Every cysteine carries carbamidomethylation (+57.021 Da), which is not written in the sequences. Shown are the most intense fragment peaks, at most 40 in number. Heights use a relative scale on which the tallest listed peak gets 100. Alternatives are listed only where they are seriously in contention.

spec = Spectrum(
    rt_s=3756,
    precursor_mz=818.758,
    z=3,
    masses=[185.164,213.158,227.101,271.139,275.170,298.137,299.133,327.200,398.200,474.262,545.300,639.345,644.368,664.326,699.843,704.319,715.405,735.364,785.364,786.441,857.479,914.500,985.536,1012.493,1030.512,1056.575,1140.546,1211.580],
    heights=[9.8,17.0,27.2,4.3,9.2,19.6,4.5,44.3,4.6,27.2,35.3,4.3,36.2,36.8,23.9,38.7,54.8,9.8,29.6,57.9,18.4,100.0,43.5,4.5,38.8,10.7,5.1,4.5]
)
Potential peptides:
1. VLNPGGTYLDPEAAAAGAAAVAAQGAK	99%
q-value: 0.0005
Peak identities: 914.500 -> y11, 786.441 -> y9, 715.405 -> y8, 327.200 -> b3, 985.536 -> y12, 1030.512 -> b10, 644.368 -> y7, 545.300 -> y6, 227.101 -> internal PE, 474.262 -> y5, 298.137 -> internal PEA, 857.479 -> y10, 213.158 -> b2, 1056.575 -> y13, 185.164 -> a2, 275.170 -> y3, 639.345 -> b7, 271.139 -> internal AAQ

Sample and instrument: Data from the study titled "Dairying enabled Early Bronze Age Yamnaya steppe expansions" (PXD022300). Recorded for this sample: organism: Homo sapiens; material: dental calculus (ancient). Digestion: trypsin. These spectra were measured on Q Exactive HF.